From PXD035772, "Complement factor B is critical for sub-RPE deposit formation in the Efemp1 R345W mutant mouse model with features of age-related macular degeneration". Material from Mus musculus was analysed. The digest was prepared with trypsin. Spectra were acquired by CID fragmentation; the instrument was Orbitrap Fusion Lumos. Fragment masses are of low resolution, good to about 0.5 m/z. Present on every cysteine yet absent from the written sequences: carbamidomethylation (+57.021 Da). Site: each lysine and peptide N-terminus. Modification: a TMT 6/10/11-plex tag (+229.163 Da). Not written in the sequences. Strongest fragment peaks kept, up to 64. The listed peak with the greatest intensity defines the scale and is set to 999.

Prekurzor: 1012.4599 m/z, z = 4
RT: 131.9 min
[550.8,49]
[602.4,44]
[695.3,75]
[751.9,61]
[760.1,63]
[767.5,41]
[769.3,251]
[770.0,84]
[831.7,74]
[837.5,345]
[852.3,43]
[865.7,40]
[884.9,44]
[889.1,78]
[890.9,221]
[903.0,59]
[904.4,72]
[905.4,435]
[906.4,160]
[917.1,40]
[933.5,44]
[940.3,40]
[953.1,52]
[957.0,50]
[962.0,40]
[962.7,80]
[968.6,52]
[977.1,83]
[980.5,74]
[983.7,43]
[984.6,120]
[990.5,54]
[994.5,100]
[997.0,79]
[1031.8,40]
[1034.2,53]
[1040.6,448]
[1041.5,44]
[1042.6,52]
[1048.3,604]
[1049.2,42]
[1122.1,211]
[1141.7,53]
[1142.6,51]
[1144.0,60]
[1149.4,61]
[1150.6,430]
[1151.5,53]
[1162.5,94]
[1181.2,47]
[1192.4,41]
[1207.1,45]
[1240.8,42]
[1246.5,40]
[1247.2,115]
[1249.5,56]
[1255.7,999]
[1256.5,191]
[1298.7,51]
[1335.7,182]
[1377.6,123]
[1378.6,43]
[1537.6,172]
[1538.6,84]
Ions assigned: y3 +PEK = 602.4, y9++ = 695.3, y10++ +L = 751.9, y15++ = 1040.6, y16++ +Y = 1122.1, y17++ +G = 1150.6, y18++ +L = 1207.1, y19++ +P = 1255.7, y19+++ = 837.5, y20++ +C = 1335.7, y20+++ = 890.9, y24+++ = 1048.3, b6 = 905.4, b8 +PC = 1162.5, b9 +S = 1249.5, b10 +Q = 1377.6, b11 +C = 1537.6, b11++ = 769.3, b15++ = 984.6, b6 iso1 = 906.4, b10 iso1 = 1378.6, b11 iso1 = 1538.6
Potential peptides: {"PYQEGTPCSQCPLGYSCENSLCEPMRNPEK": "99%"}
Monoisotopic mass: 4045.8143 Da; Matched intensity: 67%; Bond coverage: 12 of 29; Protein match: Peptidase inhibitor 16 (Pi16, Q9ET66); Protein positions: 178-207; Organism: Mus musculus; Precursor neutral mass: 4045.810 Da